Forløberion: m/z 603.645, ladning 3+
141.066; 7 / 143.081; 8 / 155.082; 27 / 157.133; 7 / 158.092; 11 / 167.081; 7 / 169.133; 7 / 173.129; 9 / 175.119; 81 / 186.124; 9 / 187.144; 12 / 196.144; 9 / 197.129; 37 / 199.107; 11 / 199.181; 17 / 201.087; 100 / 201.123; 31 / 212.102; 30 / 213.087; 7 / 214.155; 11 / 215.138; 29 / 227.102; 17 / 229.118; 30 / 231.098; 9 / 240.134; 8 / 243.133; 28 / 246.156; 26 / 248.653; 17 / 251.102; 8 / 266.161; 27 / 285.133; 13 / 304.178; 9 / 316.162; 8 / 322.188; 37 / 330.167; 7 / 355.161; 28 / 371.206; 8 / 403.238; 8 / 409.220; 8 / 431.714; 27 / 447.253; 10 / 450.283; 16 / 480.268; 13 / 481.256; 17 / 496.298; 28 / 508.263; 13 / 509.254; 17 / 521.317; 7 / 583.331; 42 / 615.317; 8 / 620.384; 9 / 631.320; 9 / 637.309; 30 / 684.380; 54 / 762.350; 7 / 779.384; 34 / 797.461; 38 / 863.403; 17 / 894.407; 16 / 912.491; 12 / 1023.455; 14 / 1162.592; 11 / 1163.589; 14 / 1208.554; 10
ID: FKLEESYDLTSHLAR 0.99
Backbone bonds with an ion: 8 of 14 | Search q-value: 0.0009 | Order not shown by the fragments: F1-E5, S6-Y7, H12-L13
Peak assignments: y1-NH3 158.092 | y1 175.119 | b3-H2O^2 186.124 | y2 246.156 | y4^2 248.653 | internal HLA 322.188 | internal DLT 330.167 | y4 496.298 | y5 583.331 | y11-H2O^2 637.309 | y6 684.380 | y7 797.461 | y8 912.491 | y10 1162.592 | y10+i 1163.589
Another precursor seems to contribute: QLFHPEQLITGKEDAANNYAR (4+), giving y3 409.220 | y7 779.384 | y8 894.407 | y9 1023.455

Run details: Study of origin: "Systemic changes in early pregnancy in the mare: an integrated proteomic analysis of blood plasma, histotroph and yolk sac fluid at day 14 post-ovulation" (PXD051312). Source species: Equus caballus. The digesting enzyme was trypsin. The data were collected using HCD fragmentation.